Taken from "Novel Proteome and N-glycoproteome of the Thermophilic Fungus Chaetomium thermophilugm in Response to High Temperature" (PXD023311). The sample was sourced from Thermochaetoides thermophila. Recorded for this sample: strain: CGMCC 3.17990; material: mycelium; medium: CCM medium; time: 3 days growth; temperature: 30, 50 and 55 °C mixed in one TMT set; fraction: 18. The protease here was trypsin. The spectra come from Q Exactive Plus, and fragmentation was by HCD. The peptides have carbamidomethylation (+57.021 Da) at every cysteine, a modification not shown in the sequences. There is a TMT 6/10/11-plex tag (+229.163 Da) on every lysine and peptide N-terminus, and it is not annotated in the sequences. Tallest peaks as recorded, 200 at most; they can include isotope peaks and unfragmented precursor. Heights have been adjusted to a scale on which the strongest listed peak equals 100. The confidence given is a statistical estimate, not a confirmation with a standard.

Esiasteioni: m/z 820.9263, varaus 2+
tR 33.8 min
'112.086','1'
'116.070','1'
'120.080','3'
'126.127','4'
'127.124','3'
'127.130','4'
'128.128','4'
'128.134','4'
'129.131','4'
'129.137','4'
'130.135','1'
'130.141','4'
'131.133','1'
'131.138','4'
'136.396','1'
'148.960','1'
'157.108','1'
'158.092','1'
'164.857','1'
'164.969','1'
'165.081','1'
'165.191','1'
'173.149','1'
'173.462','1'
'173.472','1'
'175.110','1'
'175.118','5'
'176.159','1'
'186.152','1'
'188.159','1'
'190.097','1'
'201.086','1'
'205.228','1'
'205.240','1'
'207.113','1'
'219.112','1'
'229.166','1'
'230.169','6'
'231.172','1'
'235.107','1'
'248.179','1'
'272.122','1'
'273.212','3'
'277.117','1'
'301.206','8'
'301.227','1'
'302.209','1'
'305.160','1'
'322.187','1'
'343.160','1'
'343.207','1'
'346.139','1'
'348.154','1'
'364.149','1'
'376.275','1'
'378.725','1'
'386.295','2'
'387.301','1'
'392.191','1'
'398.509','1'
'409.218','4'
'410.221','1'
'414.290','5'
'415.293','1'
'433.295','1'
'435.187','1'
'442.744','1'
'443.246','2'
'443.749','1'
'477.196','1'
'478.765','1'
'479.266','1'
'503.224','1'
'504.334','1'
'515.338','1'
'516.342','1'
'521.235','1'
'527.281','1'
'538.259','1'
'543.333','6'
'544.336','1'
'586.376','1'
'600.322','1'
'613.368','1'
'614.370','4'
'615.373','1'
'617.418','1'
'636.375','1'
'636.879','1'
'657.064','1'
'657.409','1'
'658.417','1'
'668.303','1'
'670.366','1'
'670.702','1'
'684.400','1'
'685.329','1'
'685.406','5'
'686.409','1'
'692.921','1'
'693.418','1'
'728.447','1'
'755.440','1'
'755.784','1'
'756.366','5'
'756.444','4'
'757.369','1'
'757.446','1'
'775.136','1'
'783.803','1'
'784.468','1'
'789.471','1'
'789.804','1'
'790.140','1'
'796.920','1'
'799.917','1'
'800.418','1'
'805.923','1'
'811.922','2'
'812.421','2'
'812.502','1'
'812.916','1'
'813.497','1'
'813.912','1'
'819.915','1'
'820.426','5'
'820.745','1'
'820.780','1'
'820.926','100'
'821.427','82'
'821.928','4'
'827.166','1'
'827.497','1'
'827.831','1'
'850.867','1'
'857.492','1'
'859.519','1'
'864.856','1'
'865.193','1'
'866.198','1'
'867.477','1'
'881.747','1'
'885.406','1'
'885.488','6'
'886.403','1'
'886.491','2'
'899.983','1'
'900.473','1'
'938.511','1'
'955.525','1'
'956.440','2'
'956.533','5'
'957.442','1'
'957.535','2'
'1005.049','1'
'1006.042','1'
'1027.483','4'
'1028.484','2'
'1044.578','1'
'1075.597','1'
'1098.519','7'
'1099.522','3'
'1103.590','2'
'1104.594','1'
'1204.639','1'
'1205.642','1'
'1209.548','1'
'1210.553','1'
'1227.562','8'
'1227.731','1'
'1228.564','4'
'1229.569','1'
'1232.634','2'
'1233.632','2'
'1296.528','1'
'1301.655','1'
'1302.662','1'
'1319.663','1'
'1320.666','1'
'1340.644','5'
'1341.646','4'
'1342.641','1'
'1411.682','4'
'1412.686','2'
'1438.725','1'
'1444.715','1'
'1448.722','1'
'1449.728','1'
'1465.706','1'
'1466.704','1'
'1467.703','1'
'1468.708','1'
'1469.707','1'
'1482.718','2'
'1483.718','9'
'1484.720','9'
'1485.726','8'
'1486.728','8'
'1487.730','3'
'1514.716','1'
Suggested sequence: AIEAAAEAFESFR - 0.99
Modifications: only the fixed ones
Cleavages seen: 12 of 12
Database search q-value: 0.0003
Taxon: Chaetomium thermophilum
Residues whose order the peaks leave open: none
Marked peaks: 112.086 -> imm R-NH3 | 120.080 -> imm F | 126.127 -> reporter ion | 127.124 -> reporter ion | 127.130 -> reporter ion | 128.128 -> reporter ion | 128.134 -> reporter ion | 129.131 -> reporter ion | 129.137 -> reporter ion | 130.135 -> reporter ion | 130.141 -> reporter ion | 131.133 -> reporter ion | 131.138 -> reporter ion | 157.108 -> y1-H2O | 158.092 -> y1-NH3 | 175.118 -> y1 | 201.086 -> int EA | 207.113 -> int SF-CO | 219.112 -> int AF | 230.169 -> intact tag | 231.172 -> intact tag 13C | 235.107 -> int SF | 272.122 -> int EAA | 273.212 -> a1 | 277.117 -> int FE | 301.206 -> b1 | 302.209 -> b1 13C | 305.160 -> y2-NH3 | 322.187 -> y2 | 343.160 -> int EAAA | 346.139 -> int FES-H2O | 348.154 -> int EAF | 364.149 -> int FES | 386.295 -> a2 | 387.301 -> a2 13C | 392.191 -> y3-NH3 | 409.218 -> y3 | 410.221 -> y3 13C | 414.290 -> b2 | 415.293 -> b2 13C | 435.187 -> int AFES | 477.196 -> int EAFE | 515.338 -> a3 | 516.342 -> a3 13C | 521.235 -> y4-NH3 | 538.259 -> y4 | 543.333 -> b3 | 544.336 -> b3 13C | 586.376 -> a4 | 614.370 -> b4 | 615.373 -> b4 13C | 657.409 -> a5 | 658.417 -> a5 13C | 668.303 -> y5-NH3 | 685.329 -> y5 | 685.406 -> b5 | 686.409 -> b5 13C | 728.447 -> a6 | 756.366 -> y6 | 756.444 -> b6 | 757.369 -> y6 13C | 757.446 -> b6 13C | 811.922 -> precursor-H2O(2+) | 812.421 -> precursor-H2O(2+) 13C | 812.916 -> precursor-H2O(2+) 13C2 | 820.926 -> precursor(2+) | 821.427 -> precursor(2+) 13C | 821.928 -> precursor(2+) 13C2 | 857.492 -> a7 | 867.477 -> b7-H2O | 885.406 -> y7 | 885.488 -> b7 | 886.403 -> y7 13C | 886.491 -> b7 13C | 938.511 -> b8-H2O | 956.440 -> y8 | 957.442 -> y8 13C | 1027.483 -> y9 | 1028.484 -> y9 13C | 1075.597 -> a9 | 1098.519 -> y10 | 1099.522 -> y10 13C | 1103.590 -> b9 | 1104.594 -> b9 13C | 1204.639 -> a10 | 1205.642 -> a10 13C | 1209.548 -> y11-H2O | 1210.553 -> y11-H2O 13C | 1227.562 -> y11 | 1228.564 -> y11 13C | 1229.569 -> y11 13C2 | 1232.634 -> b10 | 1233.632 -> b10 13C | 1301.655 -> b11-H2O | 1302.662 -> b11-H2O 13C | 1319.663 -> b11 | 1320.666 -> b11 13C | 1340.644 -> y12 | 1341.646 -> y12 13C | 1342.641 -> y12 13C2 | 1448.722 -> b12-H2O | 1449.728 -> b12-H2O 13C